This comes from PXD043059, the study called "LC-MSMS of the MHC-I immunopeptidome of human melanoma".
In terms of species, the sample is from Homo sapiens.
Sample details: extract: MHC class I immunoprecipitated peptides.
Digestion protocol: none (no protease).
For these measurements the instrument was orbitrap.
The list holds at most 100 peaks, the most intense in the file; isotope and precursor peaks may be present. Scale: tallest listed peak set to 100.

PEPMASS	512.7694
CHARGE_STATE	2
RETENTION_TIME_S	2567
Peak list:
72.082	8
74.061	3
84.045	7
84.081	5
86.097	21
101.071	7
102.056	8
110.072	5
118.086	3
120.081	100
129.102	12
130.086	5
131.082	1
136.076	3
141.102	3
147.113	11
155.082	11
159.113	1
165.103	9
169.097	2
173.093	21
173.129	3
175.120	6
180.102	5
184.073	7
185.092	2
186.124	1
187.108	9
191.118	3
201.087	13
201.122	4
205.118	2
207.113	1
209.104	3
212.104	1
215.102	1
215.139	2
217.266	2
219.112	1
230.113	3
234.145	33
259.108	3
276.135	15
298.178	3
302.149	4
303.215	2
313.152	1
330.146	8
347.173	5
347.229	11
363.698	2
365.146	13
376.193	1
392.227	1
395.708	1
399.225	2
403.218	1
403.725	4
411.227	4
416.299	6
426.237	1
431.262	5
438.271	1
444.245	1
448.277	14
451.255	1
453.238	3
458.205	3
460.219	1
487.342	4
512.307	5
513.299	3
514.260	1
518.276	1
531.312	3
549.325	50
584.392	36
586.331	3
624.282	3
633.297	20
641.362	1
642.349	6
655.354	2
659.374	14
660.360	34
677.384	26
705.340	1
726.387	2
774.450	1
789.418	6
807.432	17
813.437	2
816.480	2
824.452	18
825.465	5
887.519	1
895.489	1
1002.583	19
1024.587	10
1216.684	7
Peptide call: EAFQTTISK (confident)
Elemental formula: C45H73N11O16 | Precursor error: +0.6 ppm | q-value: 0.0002 | Protein: Proteasome activator complex subunit 2 (PSME2, Q9UL46) | Location: 158-166 | Observed mass: 1023.524 Da | Order not shown by the fragments: none
Ion assignments:
120.081 imm(F)
549.325 y5
660.360 y6-NH3
234.145 y2
677.384 y6
86.097 imm(L/I)
173.093 a2
824.452 y7
807.432 y7-NH3
276.135 internal-FQ
448.277 y4
659.374 y6-H2O
201.087 b2
129.102 y1-H2O
347.229 y3
147.113 y1
330.146 b3-H2O
102.056 a1
101.071 imm(Q)
84.045 imm(E-H2O)
347.173 internal-AFQ
84.081 imm(K-NH3)
130.086 y1-NH3
201.122 internal-IS
403.725 y7-H2O^2
191.118 internal-AF-CO
74.061 imm(T)
458.205 b4-H2O
173.129 internal-IS-CO
531.312 y5-H2O
230.113 internal-QT
215.139 internal-TI
444.245 internal-QTTI
212.104 internal-QT-H2O
895.489 y8
219.112 internal-AF
403.218 internal-TTIS